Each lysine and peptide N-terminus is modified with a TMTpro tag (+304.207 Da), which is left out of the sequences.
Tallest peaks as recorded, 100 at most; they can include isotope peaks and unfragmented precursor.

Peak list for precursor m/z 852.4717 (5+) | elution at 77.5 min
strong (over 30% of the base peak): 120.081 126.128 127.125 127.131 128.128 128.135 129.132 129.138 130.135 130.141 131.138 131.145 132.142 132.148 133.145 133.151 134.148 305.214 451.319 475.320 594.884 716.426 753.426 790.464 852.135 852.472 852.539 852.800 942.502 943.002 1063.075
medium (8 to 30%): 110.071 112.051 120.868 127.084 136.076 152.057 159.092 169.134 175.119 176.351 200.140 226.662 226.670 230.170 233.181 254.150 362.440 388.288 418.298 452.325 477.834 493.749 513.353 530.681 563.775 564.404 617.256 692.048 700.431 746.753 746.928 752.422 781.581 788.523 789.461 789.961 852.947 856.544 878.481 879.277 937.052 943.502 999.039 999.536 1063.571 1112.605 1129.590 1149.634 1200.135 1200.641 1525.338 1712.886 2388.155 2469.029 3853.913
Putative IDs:
* GLPQLGTLGAGNHYAEIQVVDEIFNEYAAKK (confidence 90%)
Chemical formula: C175[13C]21H308N42[15N]6O56 | Matched intensity: 71% | Bonds covered: 12 of 30 | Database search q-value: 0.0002 | Observed mass: 4257.322 Da | Stretches of unproven order: G1-L2, P3-Q4, L5-E16, V20-I23, N25-E26, A29-K30
Matched peaks: y1 (451.319), y3 2+ (477.834), y4 2+ (513.353), y5 2+ (594.884), y7 2+ (716.426), y8 2+ (789.961), b2 (475.320), b4 (700.431), b16 2+ (942.502), b17 2+ (999.039), b18 2+ (1063.075), b19 2+ (1112.605), b13-NH3 2+ (752.422), prec 5+ (852.472), Imm-H (110.071), Imm-F (120.081), Imm-Y (136.076), whole tag (305.214), tag reporter (126.128), tag reporter (127.125), tag reporter (127.131), tag reporter (128.128), tag reporter (128.135), tag reporter (129.132), tag reporter (129.138), tag reporter (130.135), tag reporter (130.141), tag reporter (131.138), tag reporter (131.145), tag reporter (132.142), tag reporter (132.148), tag reporter (133.145), tag reporter (133.151), tag reporter (134.148), y1 iso1 (452.325), y8 2+ iso1 (790.464), b16 2+ iso1 (943.002), b16 2+ iso2 (943.502), b17 2+ iso1 (999.536), b18 2+ iso1 (1063.571)

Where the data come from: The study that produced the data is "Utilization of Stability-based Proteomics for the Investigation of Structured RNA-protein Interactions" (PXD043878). The material is from Homo sapiens. Sample conditions: strain: LNCaP; material: nuclear lysate. Cleavage enzyme: trypsin. Acquisition: HCD on Orbitrap Exploris 480.